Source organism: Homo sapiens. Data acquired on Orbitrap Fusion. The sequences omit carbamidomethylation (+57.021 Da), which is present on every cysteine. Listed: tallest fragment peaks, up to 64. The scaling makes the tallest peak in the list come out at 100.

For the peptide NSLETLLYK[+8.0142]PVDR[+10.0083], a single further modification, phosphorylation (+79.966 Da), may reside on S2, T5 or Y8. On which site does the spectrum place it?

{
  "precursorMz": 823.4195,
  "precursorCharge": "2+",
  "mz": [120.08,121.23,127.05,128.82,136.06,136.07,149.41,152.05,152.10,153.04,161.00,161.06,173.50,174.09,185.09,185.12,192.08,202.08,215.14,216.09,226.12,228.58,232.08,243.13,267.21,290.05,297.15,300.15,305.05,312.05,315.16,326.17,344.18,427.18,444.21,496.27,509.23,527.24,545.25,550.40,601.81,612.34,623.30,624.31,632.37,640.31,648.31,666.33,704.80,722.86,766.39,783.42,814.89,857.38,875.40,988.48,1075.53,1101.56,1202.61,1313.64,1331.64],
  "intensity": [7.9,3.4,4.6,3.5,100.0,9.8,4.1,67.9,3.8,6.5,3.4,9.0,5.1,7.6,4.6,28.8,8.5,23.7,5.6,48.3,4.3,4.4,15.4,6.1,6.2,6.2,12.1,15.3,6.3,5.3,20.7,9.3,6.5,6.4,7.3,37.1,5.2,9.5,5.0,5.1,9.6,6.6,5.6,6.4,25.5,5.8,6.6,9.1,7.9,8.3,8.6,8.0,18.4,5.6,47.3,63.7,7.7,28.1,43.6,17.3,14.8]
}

The assignment to Y8 agrees with y_6 at 875.40, y_7 at 988.48 and y_8 at 1101.56, while the assignment to T5 does not. For y_6 at 875.40, y_7 at 988.48 and y_9 at 1202.61, Y8 gives a match and placement on S2 gives none. Modification site Y8, peptide NSLETLLY[+79.9663]K[+8.0142]PVDR[+10.0083].

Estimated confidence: almost certain
Identified fragments: 185.12 [y_1], 300.15 [y_2], 496.27 [y_4], 632.37 [y_5], 875.40 [y_6], 988.48 [y_7], 1101.56 [y_8], 1202.61 [y_9], 601.81 [y_9++], 1331.64 [y_10], 666.33 [y_10++], 722.86 [y_11++], 766.39 [y_12++], 202.08 [b_2], 315.16 [b_3], 444.21 [b_4], 545.25 [b_5], 624.31 [b_10++], 857.38 [y_6-H2O], 1313.64 [y_10-H2O], 297.15 [b_3-H2O], 427.18 [b_4-NH3], 527.24 [b_5-H2O], 640.31 [b_6-H2O], 174.09 [a_2], 814.89 [precursor-NH3++], 215.14 [TL internal], 243.13 [LE internal], 326.17 [LET-H2O internal], 344.18 [LET internal], 136.07 [imm. Y]